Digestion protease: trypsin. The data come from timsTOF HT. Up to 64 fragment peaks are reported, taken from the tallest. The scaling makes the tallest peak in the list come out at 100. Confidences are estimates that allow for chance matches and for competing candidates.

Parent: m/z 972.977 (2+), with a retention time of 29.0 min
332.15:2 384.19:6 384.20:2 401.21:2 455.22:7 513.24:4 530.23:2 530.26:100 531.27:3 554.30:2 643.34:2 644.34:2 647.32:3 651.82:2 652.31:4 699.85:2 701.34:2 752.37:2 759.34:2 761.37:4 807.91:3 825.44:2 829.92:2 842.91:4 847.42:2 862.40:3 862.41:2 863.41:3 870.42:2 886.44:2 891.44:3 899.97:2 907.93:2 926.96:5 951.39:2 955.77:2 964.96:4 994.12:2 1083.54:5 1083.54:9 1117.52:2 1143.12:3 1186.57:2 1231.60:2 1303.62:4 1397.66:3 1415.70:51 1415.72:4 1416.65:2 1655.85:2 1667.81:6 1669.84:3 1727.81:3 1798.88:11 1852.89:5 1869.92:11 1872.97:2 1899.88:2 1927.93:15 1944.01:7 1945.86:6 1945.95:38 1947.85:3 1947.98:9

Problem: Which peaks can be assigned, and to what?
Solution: y4 = 332.15 | y6 +PT = 530.26 | y7 +I = 643.34 | y12 = 1083.54 | b6 = 647.32 | b7 +N = 761.37 | b8 +T = 862.41 | b13^2 = 651.82 | b14 +I = 1415.70 | b17^2 +PTA = 842.91 | b18 +N = 1798.88 | b19 +A = 1869.92 | y6-NH3 = 513.24 | y18-H2O = 1727.81 | b17-NH3 = 1667.81 | b18-NH3^2 = 891.44 | b19-NH3 = 1852.89 | int. PTAN = 384.19 | int. PTANA = 455.22 | int. PTGNAI = 554.30

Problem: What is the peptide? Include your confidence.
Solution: AKTC[+57.0215]SVNTPTGNAIPTANAG (almost certain, 99%)